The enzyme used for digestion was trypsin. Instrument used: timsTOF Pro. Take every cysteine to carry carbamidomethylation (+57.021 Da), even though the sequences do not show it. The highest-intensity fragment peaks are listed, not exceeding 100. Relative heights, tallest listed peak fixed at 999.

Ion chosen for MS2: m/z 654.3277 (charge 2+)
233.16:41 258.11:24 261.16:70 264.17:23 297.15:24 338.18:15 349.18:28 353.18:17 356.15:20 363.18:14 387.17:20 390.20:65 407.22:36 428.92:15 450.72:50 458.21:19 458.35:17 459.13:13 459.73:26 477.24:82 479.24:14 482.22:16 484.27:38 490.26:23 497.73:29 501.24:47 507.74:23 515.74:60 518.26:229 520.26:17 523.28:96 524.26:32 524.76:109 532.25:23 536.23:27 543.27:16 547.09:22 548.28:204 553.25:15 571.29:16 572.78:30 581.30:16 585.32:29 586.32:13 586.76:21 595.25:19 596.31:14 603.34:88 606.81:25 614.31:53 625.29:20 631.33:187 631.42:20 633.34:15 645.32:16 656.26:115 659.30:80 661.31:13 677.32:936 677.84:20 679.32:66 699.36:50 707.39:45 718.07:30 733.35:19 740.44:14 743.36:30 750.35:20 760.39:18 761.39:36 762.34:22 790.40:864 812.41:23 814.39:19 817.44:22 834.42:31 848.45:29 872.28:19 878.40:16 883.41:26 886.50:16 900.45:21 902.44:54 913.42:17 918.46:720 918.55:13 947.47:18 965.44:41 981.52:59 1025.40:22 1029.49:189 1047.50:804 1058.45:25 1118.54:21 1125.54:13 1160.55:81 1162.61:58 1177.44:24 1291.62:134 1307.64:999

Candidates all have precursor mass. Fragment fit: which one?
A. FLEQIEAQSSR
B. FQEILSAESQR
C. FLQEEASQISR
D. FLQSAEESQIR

FLEQIEAQSSR, candidate A.

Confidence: near certain, 99%
Fragment annotation:
233.16 a2
258.11 internal EQ
261.16 b2
349.18 y3
390.20 b3
450.72 y8-H2O 2+
459.73 y8 2+
477.24 y4
484.27 internal LEQI
490.26 a4
501.24 b4-NH3
515.74 y9-NH3 2+
518.26 b4
524.26 y9 2+
548.28 y5
614.31 b5-NH3
631.33 b5
645.32 p-H2O 2+
659.30 y6-H2O
677.32 y6
743.36 b6-NH3
760.39 b6
790.40 y7
814.39 b7-NH3
900.45 y8-H2O
918.46 y8
1029.49 b9-NH3
1047.50 y9
1307.64 p